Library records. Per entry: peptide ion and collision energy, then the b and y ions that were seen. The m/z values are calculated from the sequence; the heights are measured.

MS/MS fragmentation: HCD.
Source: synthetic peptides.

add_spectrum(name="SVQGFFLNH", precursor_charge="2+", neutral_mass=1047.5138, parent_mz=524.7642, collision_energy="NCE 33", peak_list={156.077: (100, "y1+"), 187.108: (40, "b2+"), 270.120: (51, "y2+"), 315.166: (9, "b3+"), 372.188: (6, "b4+"), 383.204: (37, "y3+"), 530.272: (33, "y4+"), 677.341: (14, "y5+"), 734.362: (49, "y6+"), 862.421: (11, "y7+")})

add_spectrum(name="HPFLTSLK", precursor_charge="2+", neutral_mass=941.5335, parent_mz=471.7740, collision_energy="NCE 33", peak_list={147.113: (55, "y1+"), 235.119: (63, "b2+"), 260.197: (13, "y2+"), 347.229: (16, "y3+"), 382.187: (4, "b3+"), 403.245: (46, "y7++"), 448.277: (26, "y4+"), 495.271: (3, "b4+"), 561.361: (29, "y5+"), 596.319: (4, "b5+"), 683.351: (11, "b6+"), 708.429: (42, "y6+"), 796.435: (7, "b7+"), 805.482: (100, "y7+")})

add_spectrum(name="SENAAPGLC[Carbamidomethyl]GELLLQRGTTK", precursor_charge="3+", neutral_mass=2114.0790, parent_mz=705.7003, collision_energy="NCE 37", peak_list={147.113: (9, "y1+"), 217.082: (41, "b2+"), 248.160: (6, "y2+"), 331.125: (32, "b3+"), 349.208: (2, "y3+"), 402.162: (25, "b4+"), 406.230: (5, "y4+"), 473.199: (6, "b5+"), 562.331: (11, "y5+"), 608.356: (2, "y11++"), 688.372: (14, "y12++"), 690.389: (16, "y6+"), 744.914: (6, "y13++"), 773.424: (12, "y14++"), 803.473: (29, "y7+"), 821.951: (100, "y15++"), 857.469: (11, "y16++"), 916.557: (28, "y8+"), 1029.641: (20, "y9+"), 1158.684: (8, "y10+"), 1215.706: (32, "y11+"), 1375.736: (27, "y12+"), 1488.820: (3, "y13+"), 1545.842: (9, "y14+"), 1642.895: (6, "y15+")})